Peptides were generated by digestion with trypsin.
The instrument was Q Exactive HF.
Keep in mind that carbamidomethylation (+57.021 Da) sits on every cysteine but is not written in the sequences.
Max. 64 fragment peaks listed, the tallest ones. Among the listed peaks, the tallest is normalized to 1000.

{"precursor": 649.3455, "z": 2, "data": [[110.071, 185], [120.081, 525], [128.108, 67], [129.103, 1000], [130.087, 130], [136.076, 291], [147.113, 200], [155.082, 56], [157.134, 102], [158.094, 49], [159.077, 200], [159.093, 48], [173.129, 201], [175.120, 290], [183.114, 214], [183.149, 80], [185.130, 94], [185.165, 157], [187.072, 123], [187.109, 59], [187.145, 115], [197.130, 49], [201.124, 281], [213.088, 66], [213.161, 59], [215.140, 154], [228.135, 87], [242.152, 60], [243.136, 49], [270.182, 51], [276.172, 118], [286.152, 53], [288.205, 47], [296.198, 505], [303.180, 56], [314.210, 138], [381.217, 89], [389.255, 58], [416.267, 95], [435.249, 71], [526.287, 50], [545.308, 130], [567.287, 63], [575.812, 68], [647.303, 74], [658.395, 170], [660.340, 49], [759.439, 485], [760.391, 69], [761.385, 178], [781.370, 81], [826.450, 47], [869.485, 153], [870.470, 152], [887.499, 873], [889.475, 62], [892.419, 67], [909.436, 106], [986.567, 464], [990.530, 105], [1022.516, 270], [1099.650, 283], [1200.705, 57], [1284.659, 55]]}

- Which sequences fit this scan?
  FKLQDVADSFK
Certainty: 99%

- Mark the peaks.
  147.113 → y_1
381.217 → y_3
567.287 → y_5
781.370 → y_7
909.436 → y_8
1022.516 → y_9
575.812 → y_10++
276.172 → b_2
389.255 → b_3
129.103 → y_1-H2O
130.087 → y_1-NH3
892.419 → y_8-NH3
120.081 → immonium F

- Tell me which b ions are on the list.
  b2 and b3.

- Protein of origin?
  RANBP2-like and GRIP domain-containing protein 1 (RGPD1, P0DJD0), residues 1432 to 1442 (other genes whose proteins hold it: 6).

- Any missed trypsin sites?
  1 in total, after K2.

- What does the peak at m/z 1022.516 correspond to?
  That peak, m/z 1022.516, is y_9: the last 9 residues (LQDVADSFK), charge 1+.